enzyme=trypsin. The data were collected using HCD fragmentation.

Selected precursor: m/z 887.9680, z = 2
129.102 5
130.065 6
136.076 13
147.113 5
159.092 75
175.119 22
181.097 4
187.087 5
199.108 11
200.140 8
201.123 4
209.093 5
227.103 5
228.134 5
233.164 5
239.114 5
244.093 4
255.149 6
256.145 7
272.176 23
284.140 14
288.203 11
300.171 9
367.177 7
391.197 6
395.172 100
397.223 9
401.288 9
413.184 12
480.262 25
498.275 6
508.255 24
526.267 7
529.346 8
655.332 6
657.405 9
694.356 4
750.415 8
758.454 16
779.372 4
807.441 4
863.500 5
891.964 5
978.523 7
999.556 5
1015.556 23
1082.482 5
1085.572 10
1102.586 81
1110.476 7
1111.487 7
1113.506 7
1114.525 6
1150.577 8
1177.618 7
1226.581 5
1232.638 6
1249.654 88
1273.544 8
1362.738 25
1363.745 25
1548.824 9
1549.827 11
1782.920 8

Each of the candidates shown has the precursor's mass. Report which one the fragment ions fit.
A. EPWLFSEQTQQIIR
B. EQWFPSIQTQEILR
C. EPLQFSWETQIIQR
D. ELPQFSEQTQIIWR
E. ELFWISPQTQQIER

A
Matching b and y ions: 14 for A, 3 for B, 6 for C, 1 for D and 1 for E.

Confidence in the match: high
Interpreted peaks: imm W at 159.092, y1 at 175.119, a2 at 199.108, b2-H2O at 209.093, b2 at 227.103, int(PW-CO) at 256.145, int(WL-CO) at 272.176, int(PW) at 284.140, y2 at 288.203, int(WL) at 300.171, b3-H2O at 395.172, int(PWL) at 397.223, y3 at 401.288, b3 at 413.184, a4 at 498.275, b4-H2O at 508.255, b4 at 526.267, y4 at 529.346, y5 at 657.405, y6 at 758.454, y8 at 1015.556, y9 at 1102.586, y10-NH3 at 1232.638, y10 at 1249.654, y11 at 1362.738, y11 iso1 at 1363.745, y12 at 1548.824, y12 iso1 at 1549.827